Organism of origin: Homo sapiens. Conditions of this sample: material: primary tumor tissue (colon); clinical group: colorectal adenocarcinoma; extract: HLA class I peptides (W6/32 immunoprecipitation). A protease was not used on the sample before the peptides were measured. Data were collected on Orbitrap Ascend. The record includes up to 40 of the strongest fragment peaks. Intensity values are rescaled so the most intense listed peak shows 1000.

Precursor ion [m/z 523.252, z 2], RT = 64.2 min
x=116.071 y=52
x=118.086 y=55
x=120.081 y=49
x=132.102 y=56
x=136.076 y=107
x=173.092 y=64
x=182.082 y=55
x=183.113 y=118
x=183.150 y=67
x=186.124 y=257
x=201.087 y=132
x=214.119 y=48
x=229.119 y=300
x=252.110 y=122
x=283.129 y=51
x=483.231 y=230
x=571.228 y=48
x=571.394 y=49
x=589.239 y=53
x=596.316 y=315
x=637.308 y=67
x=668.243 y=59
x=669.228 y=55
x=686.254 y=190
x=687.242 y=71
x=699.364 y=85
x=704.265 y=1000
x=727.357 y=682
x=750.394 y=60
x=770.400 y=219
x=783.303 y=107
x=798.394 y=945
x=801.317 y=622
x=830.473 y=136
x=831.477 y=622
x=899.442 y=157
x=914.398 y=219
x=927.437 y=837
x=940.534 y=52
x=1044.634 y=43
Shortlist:
1. NHSYSDPLL [high, 99%]
Mods: none
Formula: C46H68N12O16
Intensity explained: 31%
Bond coverage: 5 of 8
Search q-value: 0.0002
Taxon: Homo sapiens
Fragment matches:
x=116.071 y=52 = n/a
x=118.086 y=55 = n/a
x=120.081 y=49 = n/a
x=132.102 y=56 = y1
x=136.076 y=107 = imm Y
x=173.092 y=64 = n/a
x=182.082 y=55 = n/a
x=183.113 y=118 = n/a
x=183.150 y=67 = n/a
x=186.124 y=257 = n/a
x=201.087 y=132 = n/a
x=214.119 y=48 = n/a
x=229.119 y=300 = n/a
x=252.110 y=122 = b2
x=283.129 y=51 = n/a
x=483.231 y=230 = n/a
x=571.228 y=48 = b5-H2O
x=571.394 y=49 = n/a
x=589.239 y=53 = b5
x=596.316 y=315 = n/a
x=637.308 y=67 = n/a
x=668.243 y=59 = n/a
x=669.228 y=55 = n/a
x=686.254 y=190 = b6-H2O
x=687.242 y=71 = b6-NH3
x=699.364 y=85 = n/a
x=704.265 y=1000 = b6
x=727.357 y=682 = n/a
x=750.394 y=60 = n/a
x=770.400 y=219 = n/a
x=783.303 y=107 = b7-H2O
x=798.394 y=945 = n/a
x=801.317 y=622 = b7
x=830.473 y=136 = n/a
x=831.477 y=622 = n/a
x=899.442 y=157 = n/a
x=914.398 y=219 = b8
x=927.437 y=837 = n/a
x=940.534 y=52 = n/a
x=1044.634 y=43 = n/a
Another precursor seems to contribute: RPNDIMAEV, charge 2, m/z 522.76; its peaks: y1 at 118.086, b4 at 483.231, b5 at 596.316, b6 at 727.357, b7 at 798.394, b8 at 927.437